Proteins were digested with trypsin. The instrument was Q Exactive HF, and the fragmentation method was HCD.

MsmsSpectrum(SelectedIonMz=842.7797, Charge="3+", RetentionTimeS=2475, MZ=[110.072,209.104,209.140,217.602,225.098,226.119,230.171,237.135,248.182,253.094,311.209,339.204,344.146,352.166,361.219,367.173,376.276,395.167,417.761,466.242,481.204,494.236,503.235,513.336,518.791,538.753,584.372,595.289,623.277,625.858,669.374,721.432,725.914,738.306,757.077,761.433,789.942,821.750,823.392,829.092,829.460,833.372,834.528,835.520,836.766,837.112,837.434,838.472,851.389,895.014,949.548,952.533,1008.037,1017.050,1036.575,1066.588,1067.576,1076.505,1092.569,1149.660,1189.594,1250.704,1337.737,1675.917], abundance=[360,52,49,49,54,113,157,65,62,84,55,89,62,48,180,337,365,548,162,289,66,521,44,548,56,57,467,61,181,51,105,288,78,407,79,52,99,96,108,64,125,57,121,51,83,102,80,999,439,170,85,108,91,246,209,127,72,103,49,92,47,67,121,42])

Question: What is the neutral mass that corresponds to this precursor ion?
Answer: Neutral mass: 2525.317 Da; formula: (m/z − 1.00728) × 3.

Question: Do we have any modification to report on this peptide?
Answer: Yes, this peptide has a TMT 6/10/11-plex tag on K22.

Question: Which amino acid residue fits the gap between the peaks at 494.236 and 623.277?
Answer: The separation is 129.041, consistent with glutamate (E) at residue mass 129.043.

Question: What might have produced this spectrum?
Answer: {"AADHVEDLPGALSTLSDLHAHK[+229.1629]": 0.99}

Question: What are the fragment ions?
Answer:
110.072: imm. H
209.104: int(HA)
209.140: int(HV-CO)
225.098: int(DH-CO)
226.119: int(PGA)
230.171: cleaved tag
237.135: int(HV)
253.094: int(DH)
339.204: int(LPGA)
344.146: int(VED)
361.219: y4++
367.173: a4
376.276: y1
395.167: b4
417.761: y5++
466.242: a5
481.204: int(DHVE)
494.236: b5
503.235: b10++
513.336: y2
518.791: y7++
538.753: b11++
584.372: y3
595.289: a6
623.277: b6
625.858: y9++
669.374: y10++
721.432: y4
725.914: y11++
738.306: b7
757.077: y19+++
761.433: y12++
789.942: y13++
823.392: a8
829.460: y14-H2O++
833.372: b8-H2O
836.766: precursor-H2O+++
838.472: y14++
851.389: b8
895.014: y15++
949.548: y6
952.533: y16++
1008.037: y17-H2O++
1017.050: y17++
1036.575: y7
1066.588: y18++
1076.505: b11
1149.660: y8
1189.594: b12
1250.704: y9
1337.737: y10
1675.917: y14